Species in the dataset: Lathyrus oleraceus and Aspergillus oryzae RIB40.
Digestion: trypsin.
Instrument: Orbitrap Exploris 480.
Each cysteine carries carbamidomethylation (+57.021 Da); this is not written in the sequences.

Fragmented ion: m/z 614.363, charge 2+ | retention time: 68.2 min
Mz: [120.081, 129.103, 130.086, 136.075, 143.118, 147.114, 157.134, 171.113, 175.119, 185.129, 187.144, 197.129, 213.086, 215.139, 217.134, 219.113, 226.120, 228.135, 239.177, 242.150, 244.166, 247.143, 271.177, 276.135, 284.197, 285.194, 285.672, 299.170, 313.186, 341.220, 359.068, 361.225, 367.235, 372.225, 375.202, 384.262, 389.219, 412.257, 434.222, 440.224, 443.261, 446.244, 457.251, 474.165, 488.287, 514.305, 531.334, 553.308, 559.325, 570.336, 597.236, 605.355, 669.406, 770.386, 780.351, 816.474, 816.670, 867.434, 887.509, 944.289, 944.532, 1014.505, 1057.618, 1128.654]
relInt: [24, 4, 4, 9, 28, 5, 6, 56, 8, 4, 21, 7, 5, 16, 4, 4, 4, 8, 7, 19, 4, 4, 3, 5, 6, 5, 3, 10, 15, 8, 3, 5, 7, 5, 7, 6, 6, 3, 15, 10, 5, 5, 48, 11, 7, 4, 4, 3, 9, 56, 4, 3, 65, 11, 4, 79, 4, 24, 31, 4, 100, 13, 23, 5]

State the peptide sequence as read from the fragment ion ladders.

The 2+ precursor at m/z 614.363 corresponds to a neutral mass of 1226.711 Da.

We read the y series from the C-terminus, starting from water plus a proton (19.018):
y1 175.119: +156.101 = R
y ion 457.251: +282.132 = an open gap
y ion 570.336: +113.085 = L/I
y ion 669.406: +99.070 = V
y ion 816.474: +147.068 = F
y ion 887.509: +71.035 = A
y ion 944.532: +57.023 = G
y ion 1057.618: +113.086 = L/I
y ion 1128.654: +71.036 = A
Remaining mass between the last y ion and MH+: 99.06 = V

b series, reading in from the N-terminus, initial value a proton (1.007):
b2 171.113: +170.106 = tentatively A + V, or G + L/I, order unknown
b3 284.197: +113.084 = L/I
b4 341.220: +57.023 = G
b5 412.257: +71.037 = A
b6 559.325: +147.068 = F

Reading, N- to C-terminus: VALGAFVL[282.132 Da]R (unresolved stretches are given as masses). Each L may be isoleucine.

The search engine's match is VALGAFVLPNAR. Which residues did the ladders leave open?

- PNA: calculated 282.133, observed 282.132
Its calculated mass is 1226.714 Da, and the precursor gives 1226.711.

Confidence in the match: 0.99
Peak annotations: y1 = 175.119, y4 = 457.251, y5 = 570.336, y6 = 669.406, y7 = 816.474, y8 = 887.509, y9 = 944.532, y10 = 1057.618, y11 = 1128.654, b2 = 171.113, b3 = 284.197, b4 = 341.220, b5 = 412.257, b6 = 559.325, y4-17 = 440.224, y5-17 = 553.308, a2 = 143.118, a5 = 384.262, a6 = 531.334, precursor-18^2 = 605.355, internal AL-28 = 157.134, internal AL = 185.129, internal AF = 219.113, internal ALG = 242.150, internal FV = 247.143, internal GAF = 276.135, internal ALGA = 313.186, internal GAFV = 375.202, internal LGAF = 389.219, F immonium = 120.081